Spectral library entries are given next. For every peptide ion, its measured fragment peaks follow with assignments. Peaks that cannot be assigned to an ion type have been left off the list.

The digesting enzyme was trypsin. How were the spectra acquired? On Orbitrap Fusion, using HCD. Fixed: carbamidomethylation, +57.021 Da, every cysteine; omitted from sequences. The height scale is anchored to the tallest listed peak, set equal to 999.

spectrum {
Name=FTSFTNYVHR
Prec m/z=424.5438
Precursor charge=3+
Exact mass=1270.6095
120.081; 999 (immonium F) | 136.076; 537 (immonium Y) | 158.092; 48 (y1-NH3)
175.119; 300 (y1) | 207.113; 255 (internal SF-CO) | 221.129; 128 (a2)
231.112; 75 (b2-H2O) | 235.107; 44 (internal SF) | 249.123; 75 (b2)
250.118; 47 (internal NY-CO) | 278.113; 41 (internal NY) | 312.178; 151 (y2)
395.202; 37 (y6++) | 411.246; 96 (y3) | 574.307; 89 (y4)
688.352; 95 (y5) | 789.397; 163 (y6) | 936.470; 47 (y7)
}
Estimated confidence: 99%

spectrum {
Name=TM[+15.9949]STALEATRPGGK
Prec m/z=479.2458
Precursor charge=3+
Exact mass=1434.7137
129.102; 933 (y1-H2O) | 130.087; 303 (y1-NH3) | 147.113; 588 (y1)
185.092; 273 (b2-CH4SO) | 204.134; 126 (y2) | 242.114; 543 (internal STA-H2O)
249.090; 403 (b2) | 260.124; 189 (internal STA) | 343.699; 299 (y7++)
358.207; 296 (y4) | 399.216; 191 (y8-H2O++) | 408.222; 196 (y8++)
457.913; 206 (precursor-CH4SO+++) | 458.243; 256 (precursor-CH4SO+++ 13C) | 464.764; 190 (y9++)
500.281; 400 (y10++) | 514.309; 150 (y5) | 550.804; 196 (y11++)
594.323; 518 (y12++) | 615.355; 388 (y6) | 686.394; 958 (y7)
797.422; 165 (y8-H2O) | 815.438; 999 (y8) | 928.520; 416 (y9)
999.558; 189 (y10)
}
Estimated confidence: 99%

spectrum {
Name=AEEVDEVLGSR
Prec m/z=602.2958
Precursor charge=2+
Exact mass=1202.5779
173.092; 658 (a2) | 175.119; 222 (y1) | 183.076; 120 (b2-H2O)
201.087; 938 (b2) | 201.123; 161 (internal EV-CO) | 229.118; 86 (internal EV)
245.077; 130 (internal DE) | 258.145; 96 (internal LGS) | 319.173; 471 (y3)
330.129; 495 (b3) | 344.144; 124 (internal EVD) | 432.256; 370 (y4)
531.325; 302 (y5) | 660.369; 324 (y6) | 775.393; 999 (y7)
874.461; 574 (y8) | 1003.503; 509 (y9)
}
Estimated confidence: 99%

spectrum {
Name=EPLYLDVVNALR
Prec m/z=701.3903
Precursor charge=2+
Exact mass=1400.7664
136.076; 671 (immonium Y) | 175.119; 180 (y1) | 183.149; 60 (internal PL-CO)
199.107; 120 (a2) | 201.123; 186 (internal LD-CO) | 209.092; 95 (b2-H2O)
211.143; 107 (internal PL) | 214.119; 44 (internal VN) | 227.102; 65 (b2)
229.118; 64 (internal LD) | 249.160; 350 (internal LY-CO) | 277.154; 110 (internal LY)
322.176; 88 (b3-H2O) | 340.185; 62 (b3) | 359.240; 59 (y3)
374.207; 71 (internal PLY) | 392.181; 99 (internal YLD) | 473.281; 188 (y4)
485.238; 316 (b4-H2O) | 572.351; 349 (y5) | 598.324; 73 (b5-H2O)
636.868; 49 (y11++) | 671.420; 375 (y6) | 713.345; 65 (b6-H2O)
786.446; 999 (y7) | 899.530; 937 (y8) | 1062.590; 455 (y9)
1175.675; 154 (y10)
}
Estimated confidence: 99%